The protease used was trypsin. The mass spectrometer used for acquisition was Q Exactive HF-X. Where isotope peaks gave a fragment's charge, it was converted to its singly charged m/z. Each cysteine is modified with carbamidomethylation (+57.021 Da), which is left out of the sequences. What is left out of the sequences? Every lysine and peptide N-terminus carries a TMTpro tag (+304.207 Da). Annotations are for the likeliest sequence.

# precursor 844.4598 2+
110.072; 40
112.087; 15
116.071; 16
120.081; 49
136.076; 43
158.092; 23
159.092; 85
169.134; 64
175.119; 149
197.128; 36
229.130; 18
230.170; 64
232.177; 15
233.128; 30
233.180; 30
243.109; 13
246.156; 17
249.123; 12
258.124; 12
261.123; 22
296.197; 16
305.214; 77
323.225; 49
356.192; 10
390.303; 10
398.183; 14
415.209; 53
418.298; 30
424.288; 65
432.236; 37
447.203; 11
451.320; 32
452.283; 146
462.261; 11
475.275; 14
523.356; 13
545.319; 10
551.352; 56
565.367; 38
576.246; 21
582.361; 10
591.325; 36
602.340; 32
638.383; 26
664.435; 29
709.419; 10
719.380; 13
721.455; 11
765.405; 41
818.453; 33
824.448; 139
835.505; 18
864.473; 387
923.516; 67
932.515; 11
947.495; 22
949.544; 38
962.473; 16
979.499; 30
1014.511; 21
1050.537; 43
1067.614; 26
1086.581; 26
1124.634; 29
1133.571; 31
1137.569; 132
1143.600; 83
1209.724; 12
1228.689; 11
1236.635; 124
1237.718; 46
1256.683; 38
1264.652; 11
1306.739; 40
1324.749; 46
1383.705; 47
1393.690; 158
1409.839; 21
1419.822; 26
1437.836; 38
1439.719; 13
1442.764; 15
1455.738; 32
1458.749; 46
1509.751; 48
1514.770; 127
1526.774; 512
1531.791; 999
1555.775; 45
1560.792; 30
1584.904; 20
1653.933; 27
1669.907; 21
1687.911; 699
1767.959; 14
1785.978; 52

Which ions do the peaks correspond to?
175.119 = y1 | 246.156 = y2 | 432.236 = y3 | 545.319 = y4 | 602.340 = y5 | 765.405 = y6 | 864.473 = y7 | 979.499 = y8 | 1050.537 = y9 | 1137.569 = y10 | 1236.635 = y11 | 452.283 = b1 | 551.352 = b2 | 638.383 = b3 | 709.419 = b4 | 824.448 = b5 | 923.516 = b6 | 1086.581 = b7 | 1143.600 = b8 | 1256.683 = b9 | 1442.764 = b10 | 158.092 = y1-NH3 | 229.130 = y2-NH3 | 415.209 = y3-NH3 | 962.473 = y8-NH3 | 424.288 = a1 | 523.356 = a2 | 1228.689 = a9 | 1687.911 = precursor | 112.087 = R-NH3 immonium | 120.081 = F immonium | 136.076 = Y immonium | 159.092 = W immonium | 305.214 = cleaved tag

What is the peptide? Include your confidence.
FVSADVYGIWAR
Confidence in the match: 99%